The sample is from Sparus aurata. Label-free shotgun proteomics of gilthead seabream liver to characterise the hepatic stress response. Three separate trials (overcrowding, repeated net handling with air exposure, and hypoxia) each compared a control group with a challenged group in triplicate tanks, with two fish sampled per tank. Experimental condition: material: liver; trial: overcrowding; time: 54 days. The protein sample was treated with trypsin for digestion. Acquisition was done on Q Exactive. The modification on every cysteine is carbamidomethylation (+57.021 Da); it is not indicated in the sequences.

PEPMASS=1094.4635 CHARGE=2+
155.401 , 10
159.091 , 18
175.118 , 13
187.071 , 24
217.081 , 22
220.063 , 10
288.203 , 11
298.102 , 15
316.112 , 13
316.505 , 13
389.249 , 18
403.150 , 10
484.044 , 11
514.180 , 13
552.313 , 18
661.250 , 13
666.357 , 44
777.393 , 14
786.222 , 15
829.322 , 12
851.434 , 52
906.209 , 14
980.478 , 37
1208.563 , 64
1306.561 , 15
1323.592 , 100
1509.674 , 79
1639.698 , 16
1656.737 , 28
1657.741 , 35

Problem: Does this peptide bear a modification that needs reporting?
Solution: Modifications to report: none.

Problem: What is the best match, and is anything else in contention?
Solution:
#1 SEEGEFWDNNEGQNYTLR, secure, 99%

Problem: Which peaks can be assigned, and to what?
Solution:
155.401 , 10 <?>
159.091 , 18 <W immonium>
175.118 , 13 <y1>
187.071 , 24 <int. EG>
217.081 , 22 <b2>
220.063 , 10 <?>
288.203 , 11 <y2>
298.102 , 15 <int. EEG-H2O>
316.112 , 13 <int. EEG>
316.505 , 13 <?>
389.249 , 18 <y3>
403.150 , 10 <b4>
484.044 , 11 <?>
514.180 , 13 <b5-H2O>
552.313 , 18 <y4>
661.250 , 13 <b6-H2O>
666.357 , 44 <y5>
777.393 , 14 <y6-NH3>
786.222 , 15 <?>
829.322 , 12 <?>
851.434 , 52 <y7>
906.209 , 14 <?>
980.478 , 37 <y8>
1208.563 , 64 <y10>
1306.561 , 15 <y11-NH3>
1323.592 , 100 <y11>
1509.674 , 79 <y12>
1639.698 , 16 <y13-NH3>
1656.737 , 28 <y13>
1657.741 , 35 <y13 13C>